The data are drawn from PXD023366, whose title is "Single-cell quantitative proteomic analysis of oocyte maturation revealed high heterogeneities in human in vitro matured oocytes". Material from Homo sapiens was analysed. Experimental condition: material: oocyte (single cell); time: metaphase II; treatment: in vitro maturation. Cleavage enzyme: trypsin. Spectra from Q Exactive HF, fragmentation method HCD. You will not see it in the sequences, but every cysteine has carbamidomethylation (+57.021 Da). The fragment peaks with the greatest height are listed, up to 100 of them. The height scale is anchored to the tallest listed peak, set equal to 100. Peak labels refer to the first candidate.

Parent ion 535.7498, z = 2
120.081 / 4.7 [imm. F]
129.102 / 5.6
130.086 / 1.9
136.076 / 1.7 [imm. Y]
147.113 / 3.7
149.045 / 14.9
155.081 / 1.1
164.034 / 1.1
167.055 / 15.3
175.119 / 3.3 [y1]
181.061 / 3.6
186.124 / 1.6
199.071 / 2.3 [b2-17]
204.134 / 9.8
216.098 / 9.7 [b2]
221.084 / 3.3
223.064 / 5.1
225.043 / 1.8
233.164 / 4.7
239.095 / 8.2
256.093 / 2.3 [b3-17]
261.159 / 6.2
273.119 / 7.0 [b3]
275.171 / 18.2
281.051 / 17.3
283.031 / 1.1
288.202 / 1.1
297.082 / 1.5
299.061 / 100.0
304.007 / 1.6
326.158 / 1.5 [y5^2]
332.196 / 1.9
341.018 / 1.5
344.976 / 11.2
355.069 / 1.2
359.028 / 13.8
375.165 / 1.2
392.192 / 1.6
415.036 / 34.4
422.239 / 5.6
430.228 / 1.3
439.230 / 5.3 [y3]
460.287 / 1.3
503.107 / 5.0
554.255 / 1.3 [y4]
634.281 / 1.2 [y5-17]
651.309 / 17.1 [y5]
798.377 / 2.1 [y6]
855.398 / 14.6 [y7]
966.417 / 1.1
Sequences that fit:
1) SQGFPDTYR (very high, 99%)
Modifications: none
Molecular formula: C47H67N13O16
Precursor error: +2.0 ppm
Share of listed intensity explained: 19%
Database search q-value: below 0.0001
Source protein: DNA (cytosine-5)-methyltransferase 1 (DNMT1, P26358)
Position in protein: 1556-1564
Observed mass: 1069.485 Da
Order taken from the database: S1-Q2, T7-Y8